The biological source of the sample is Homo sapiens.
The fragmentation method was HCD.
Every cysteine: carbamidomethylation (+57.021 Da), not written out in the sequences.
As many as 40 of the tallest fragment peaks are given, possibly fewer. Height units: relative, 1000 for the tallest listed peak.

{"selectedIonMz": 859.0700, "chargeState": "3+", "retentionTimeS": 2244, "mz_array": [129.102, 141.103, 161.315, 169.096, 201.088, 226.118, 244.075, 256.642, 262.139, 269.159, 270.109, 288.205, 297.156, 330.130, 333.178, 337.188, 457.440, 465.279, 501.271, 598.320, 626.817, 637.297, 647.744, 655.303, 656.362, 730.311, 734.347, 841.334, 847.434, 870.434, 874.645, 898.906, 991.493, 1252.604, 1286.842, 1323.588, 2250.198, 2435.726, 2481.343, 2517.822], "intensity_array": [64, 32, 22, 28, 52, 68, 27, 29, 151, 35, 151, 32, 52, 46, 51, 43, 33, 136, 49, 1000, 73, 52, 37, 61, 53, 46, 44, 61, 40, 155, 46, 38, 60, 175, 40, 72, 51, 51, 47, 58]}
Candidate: AEEPMATEPAPAGAPGDLGSQPPAAKD - 90%
Elemental formula: C109H171N29O41S
Matched intensity: 69%
Species: Homo sapiens
Observed mass: 2574.188 Da
Order not shown by the fragments: A1-E2, P4-T7, E8-A14, P15-L18, G19-Q21, P23-A24, K26-D27
Fragment annotation:
- internal PA-CO, 141.103
- internal PA, 169.096
- b2+, 201.088
- internal QP, 226.118
- y2+, 262.139
- internal PGD, 270.109
- internal APAG, 297.156
- b3+, 330.130
- y3+, 333.178
- internal PAPA, 337.188
- y5+, 501.271
- y6+, 598.320
- y13++, 626.817
- b7+, 730.311
- b8-H2O+, 841.334
- y9+, 870.434
- y13+, 1252.604
- b14+, 1323.588